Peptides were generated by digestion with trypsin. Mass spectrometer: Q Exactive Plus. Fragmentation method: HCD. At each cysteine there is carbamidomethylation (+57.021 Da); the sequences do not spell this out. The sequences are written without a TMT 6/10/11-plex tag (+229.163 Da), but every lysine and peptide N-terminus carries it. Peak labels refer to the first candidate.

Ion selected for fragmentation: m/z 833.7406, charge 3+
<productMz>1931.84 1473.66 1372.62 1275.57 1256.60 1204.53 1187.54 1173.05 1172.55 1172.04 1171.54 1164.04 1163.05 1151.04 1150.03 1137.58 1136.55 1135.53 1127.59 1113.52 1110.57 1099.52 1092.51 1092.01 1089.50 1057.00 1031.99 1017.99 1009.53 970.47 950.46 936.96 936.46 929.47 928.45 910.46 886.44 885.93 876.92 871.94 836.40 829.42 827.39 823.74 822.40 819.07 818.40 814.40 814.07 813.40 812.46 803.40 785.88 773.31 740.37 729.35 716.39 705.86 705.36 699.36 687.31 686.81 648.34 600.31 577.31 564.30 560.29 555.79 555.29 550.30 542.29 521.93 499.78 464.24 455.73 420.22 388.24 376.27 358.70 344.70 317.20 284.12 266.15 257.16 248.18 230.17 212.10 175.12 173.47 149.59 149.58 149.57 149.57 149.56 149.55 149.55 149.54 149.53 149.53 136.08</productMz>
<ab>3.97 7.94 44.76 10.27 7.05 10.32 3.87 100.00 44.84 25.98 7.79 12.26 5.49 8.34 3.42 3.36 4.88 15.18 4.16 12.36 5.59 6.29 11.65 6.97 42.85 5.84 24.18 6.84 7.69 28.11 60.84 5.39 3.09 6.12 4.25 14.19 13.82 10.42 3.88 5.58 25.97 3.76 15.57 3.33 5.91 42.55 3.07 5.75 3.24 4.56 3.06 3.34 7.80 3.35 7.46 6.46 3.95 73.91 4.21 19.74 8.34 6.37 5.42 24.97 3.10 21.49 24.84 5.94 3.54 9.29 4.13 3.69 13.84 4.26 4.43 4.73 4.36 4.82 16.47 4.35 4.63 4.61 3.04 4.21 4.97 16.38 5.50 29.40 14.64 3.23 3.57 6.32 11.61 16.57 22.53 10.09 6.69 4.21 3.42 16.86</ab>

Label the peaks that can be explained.
y1 +R at 175.12 | y4 +YYV at 600.31 | y5 +E at 729.35 | y7 +TV at 929.47 | y8 +C at 1089.50 | y9 +D at 1204.53 | y10 +A at 1275.57 | y11 +P at 1372.62 | y11^2 at 686.81 | y12 +T at 1473.66 | y16^2 at 970.47 | y19^2 +AGD at 1092.01 | b1 +S at 317.20 | b2 +A at 388.24 | b4 +GD at 560.29 | b5 +R at 716.39 | b5^2 at 358.70 | b7^2 +PN at 464.24 | b9 +VT at 1127.59 | b9^2 at 564.30 | b11^2 +PA at 648.34 | b12^2 +D at 705.86 | b13^2 +C at 785.88 | b14^2 +T at 836.40 | b15^2 +V at 885.93 | b16^2 +E at 950.46 | b17^2 +Y at 1031.99 | b18^2 +Y at 1113.52 | b19^2 +V at 1163.05 | y2-NH3 at 257.16 | y3-NH3 at 420.22 | b5-NH3 at 699.36 | b7-NH3 at 910.46 | b7-NH3^2 at 455.73 | b8-NH3 at 1009.53 | b9-NH3 at 1110.57 | b9-H2O^2 at 555.29 | b9-NH3^2 at 555.79 | b14-H2O^2 at 827.39 | b15-H2O^2 at 876.92 | internal PN at 212.10 | internal PAD at 284.12 | imm(Y) at 136.08 | cleaved tag at 230.17 | y11^2 iso1 at 687.31 | b15^2 iso1 at 886.44 | y19^2 iso1 at 1092.51

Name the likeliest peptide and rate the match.
SAGDRPNVTPADCTVEYYVR, 0.99

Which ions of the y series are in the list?
y1, y4, y5, y7, y8, y9, y10, y11, y12, y16 and y19.

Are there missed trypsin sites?
It has none.